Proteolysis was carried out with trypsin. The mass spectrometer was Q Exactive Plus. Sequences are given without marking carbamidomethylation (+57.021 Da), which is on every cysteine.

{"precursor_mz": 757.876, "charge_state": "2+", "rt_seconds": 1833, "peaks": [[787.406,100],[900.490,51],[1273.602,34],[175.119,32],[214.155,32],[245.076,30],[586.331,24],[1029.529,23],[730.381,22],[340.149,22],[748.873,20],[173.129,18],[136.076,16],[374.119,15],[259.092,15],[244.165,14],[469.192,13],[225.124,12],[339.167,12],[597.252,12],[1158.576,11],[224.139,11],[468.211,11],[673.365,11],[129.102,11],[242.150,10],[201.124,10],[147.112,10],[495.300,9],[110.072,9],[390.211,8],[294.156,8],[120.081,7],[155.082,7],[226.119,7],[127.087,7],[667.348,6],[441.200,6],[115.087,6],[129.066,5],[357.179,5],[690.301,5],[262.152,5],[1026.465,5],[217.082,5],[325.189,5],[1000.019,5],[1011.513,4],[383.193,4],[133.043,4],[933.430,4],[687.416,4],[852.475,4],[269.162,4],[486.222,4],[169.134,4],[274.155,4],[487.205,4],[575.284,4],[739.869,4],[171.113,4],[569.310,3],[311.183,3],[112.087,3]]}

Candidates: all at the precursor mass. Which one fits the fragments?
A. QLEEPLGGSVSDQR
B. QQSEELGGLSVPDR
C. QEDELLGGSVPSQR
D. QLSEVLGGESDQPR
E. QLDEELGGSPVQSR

Answer: E
Count of matched b and y ions: 3 for A, 1 for B, 7 for C, 3 for D and 15 for E.

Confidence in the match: very high
Ion assignments:
112.087 → Imm-R-NH3
171.113 → int. LG
175.119 → y1
214.155 → a2
217.082 → int. DE-CO
224.139 → b2-H2O
225.124 → b2-NH3
242.150 → b2
245.076 → int. DE
259.092 → int. EE
262.152 → y2
325.189 → int. PVQ
339.167 → b3-H2O
340.149 → b3-NH3
357.179 → b3
374.119 → int. DEE
390.211 → y3
468.211 → b4-H2O
469.192 → b4-NH3
486.222 → b4
487.205 → int. LDEE
569.310 → y5-NH3
586.331 → y5
597.252 → b5-H2O
673.365 → y6
730.381 → y7
748.873 → p-H2O 2+
787.406 → y8
900.490 → y9
1011.513 → y10-H2O
1026.465 → b10
1029.529 → y10
1158.576 → y11
1273.602 → y12